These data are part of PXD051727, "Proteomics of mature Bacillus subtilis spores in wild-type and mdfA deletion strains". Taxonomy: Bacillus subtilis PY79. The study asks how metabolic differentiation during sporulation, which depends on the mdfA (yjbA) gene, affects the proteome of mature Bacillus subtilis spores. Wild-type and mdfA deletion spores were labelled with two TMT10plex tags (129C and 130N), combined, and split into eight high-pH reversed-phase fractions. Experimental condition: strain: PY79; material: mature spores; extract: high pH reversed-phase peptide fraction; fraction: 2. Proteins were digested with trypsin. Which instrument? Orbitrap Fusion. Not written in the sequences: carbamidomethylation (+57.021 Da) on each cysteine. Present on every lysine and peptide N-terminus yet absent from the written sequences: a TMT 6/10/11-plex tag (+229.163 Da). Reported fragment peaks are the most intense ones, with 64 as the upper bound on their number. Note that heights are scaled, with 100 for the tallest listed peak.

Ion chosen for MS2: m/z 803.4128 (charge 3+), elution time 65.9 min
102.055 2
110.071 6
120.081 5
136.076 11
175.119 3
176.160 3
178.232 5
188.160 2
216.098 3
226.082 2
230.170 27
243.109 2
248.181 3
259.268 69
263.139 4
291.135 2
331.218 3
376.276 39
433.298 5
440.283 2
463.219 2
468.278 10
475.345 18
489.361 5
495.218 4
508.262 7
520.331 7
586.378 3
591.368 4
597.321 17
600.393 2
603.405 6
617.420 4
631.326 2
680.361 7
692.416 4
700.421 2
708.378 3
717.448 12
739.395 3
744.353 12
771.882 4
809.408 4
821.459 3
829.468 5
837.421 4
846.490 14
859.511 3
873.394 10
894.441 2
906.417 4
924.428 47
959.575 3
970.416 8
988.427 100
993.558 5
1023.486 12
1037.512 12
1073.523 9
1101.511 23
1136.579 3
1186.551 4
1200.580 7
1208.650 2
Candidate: THEM(+15.99)EDLVNTFENQVK [99%]
Mods: oxidation on M4
Formula: C98[13C]8H168N24[15N]2O35S
Monoisotopic mass: 2407.2095 Da
Mass error: +2.9 ppm
Bonds covered: 14 of 15
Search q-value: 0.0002
Protein match: Glycerol-3-phosphate dehydrogenase [NAD(P)+] (gpsA, P46919)
Organism: Bacillus subtilis
Neutral mass: 2407.217 Da
What each peak is: 102.055 (Imm-E); 110.071 (Imm-H); 120.081 (Imm-F); 216.098 (internal NT); 230.170 (cleaved tag); 243.109 (internal NQ); 331.218 (b(1)); 376.276 (y(1)); 440.283 (a(2)); 468.278 (b(2)); 475.345 (y(2)); 586.378 (y(3)-NH3); 597.321 (b(3)); 603.405 (y(3)); 680.361 (b(4)-CH4SO); 700.421 (y(4)-NH3); 717.448 (y(4)); 744.353 (b(4)); 829.468 (y(5)-NH3); 846.490 (y(5)); 873.394 (b(5)); 924.428 (b(6)-CH4SO); 970.416 (b(6)-H2O); 988.427 (b(6)); 993.558 (y(6)); 1037.512 (b(7)-CH4SO); 1073.523 (a(7)); 1101.511 (b(7)); 1136.579 (b(8)-CH4SO); 1200.580 (b(8)); 1208.650 (y(8))